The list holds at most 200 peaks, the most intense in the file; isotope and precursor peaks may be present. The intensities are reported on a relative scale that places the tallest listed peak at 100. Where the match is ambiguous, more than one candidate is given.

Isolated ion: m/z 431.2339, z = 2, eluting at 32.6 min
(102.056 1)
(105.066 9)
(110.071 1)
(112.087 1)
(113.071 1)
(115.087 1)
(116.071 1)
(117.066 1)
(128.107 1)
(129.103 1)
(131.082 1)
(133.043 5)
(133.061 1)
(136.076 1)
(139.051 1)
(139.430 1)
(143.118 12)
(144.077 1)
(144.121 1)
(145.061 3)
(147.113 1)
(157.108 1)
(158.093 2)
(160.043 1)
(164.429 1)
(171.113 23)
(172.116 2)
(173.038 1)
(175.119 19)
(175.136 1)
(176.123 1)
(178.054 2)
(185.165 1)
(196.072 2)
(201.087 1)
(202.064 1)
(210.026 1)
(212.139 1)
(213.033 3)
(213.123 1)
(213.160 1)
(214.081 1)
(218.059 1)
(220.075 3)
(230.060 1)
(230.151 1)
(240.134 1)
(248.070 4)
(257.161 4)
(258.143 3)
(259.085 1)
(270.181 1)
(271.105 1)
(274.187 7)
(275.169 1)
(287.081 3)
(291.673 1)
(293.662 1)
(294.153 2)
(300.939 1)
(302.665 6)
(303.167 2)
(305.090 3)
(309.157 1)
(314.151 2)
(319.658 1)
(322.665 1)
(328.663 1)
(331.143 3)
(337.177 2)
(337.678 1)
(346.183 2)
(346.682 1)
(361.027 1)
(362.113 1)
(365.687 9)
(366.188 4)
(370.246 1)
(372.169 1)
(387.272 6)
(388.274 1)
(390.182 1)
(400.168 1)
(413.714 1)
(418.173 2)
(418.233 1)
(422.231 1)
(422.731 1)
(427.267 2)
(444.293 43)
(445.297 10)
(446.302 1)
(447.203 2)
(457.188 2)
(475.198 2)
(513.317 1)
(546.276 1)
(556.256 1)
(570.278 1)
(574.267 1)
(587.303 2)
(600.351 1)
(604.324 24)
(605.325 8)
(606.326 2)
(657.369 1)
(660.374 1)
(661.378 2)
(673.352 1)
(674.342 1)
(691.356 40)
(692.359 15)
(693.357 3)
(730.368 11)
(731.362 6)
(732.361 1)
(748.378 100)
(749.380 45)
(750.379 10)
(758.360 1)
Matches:
  LGSC[Carbamidomethyl]GLVR: 99%
Formula: C35H64N12O11S
Calculated monoisotopic mass: 860.4538 Da
Mass error: -0.7 ppm
Intensity explained: 88%
Bond coverage: 7 of 7
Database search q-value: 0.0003
Observed mass: 860.453 Da
Order not fixed by the main ion series: none
Fragment ions: [(112.087, "imm R-NH3"), (117.066, "internal GS-CO"), (133.043, "imm C(cam)"), (143.118, "a2"), (144.121, "a2 isotope"), (145.061, "internal GS"), (157.108, "y1-H2O"), (158.093, "y1-NH3"), (171.113, "b2"), (172.116, "b2 isotope"), (175.119, "y1"), (176.123, "y1 isotope"), (185.165, "internal LV-CO"), (213.160, "internal LV"), (218.059, "internal C[Carbamidomethyl]G"), (220.075, "internal SC[Carbamidomethyl]-CO"), (230.060, "internal SC[Carbamidomethyl]-H2O"), (230.151, "a3"), (240.134, "b3-H2O"), (248.070, "internal SC[Carbamidomethyl]"), (257.161, "y2-NH3"), (258.143, "b3"), (270.181, "internal GLV"), (274.187, "y2"), (287.081, "internal GSC[Carbamidomethyl]-H2O"), (294.153, "y5-NH3 2+"), (302.665, "y5 2+"), (303.167, "y5 2+ isotope"), (305.090, "internal GSC[Carbamidomethyl]"), (331.143, "internal C[Carbamidomethyl]GL"), (337.177, "y6-H2O 2+"), (337.678, "y6-H2O 2+ isotope"), (346.183, "y6 2+"), (346.682, "y6 2+ isotope"), (362.113, "internal GSC[Carbamidomethyl]G"), (365.687, "y7-H2O 2+"), (366.188, "y7-H2O 2+ isotope"), (370.246, "y3-NH3"), (387.272, "y3"), (388.274, "y3 isotope"), (390.182, "a4"), (400.168, "b4-H2O"), (418.173, "b4"), (422.231, "precursor-H2O 2+"), (422.731, "precursor-H2O 2+ isotope"), (427.267, "y4-NH3"), (444.293, "y4"), (445.297, "y4 isotope"), (446.302, "y4 2nd isotope"), (447.203, "a5"), (457.188, "b5-H2O"), (475.198, "b5"), (587.303, "y5-NH3"), (604.324, "y5"), (605.325, "y5 isotope"), (606.326, "y5 2nd isotope"), (673.352, "y6-H2O"), (691.356, "y6"), (692.359, "y6 isotope"), (693.357, "y6 2nd isotope"), (730.368, "y7-H2O"), (748.378, "y7"), (749.380, "y7 isotope"), (750.379, "y7 2nd isotope")]

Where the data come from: Enzyme: trypsin. Acquisition details: instrument Q Exactive, fragmentation HCD.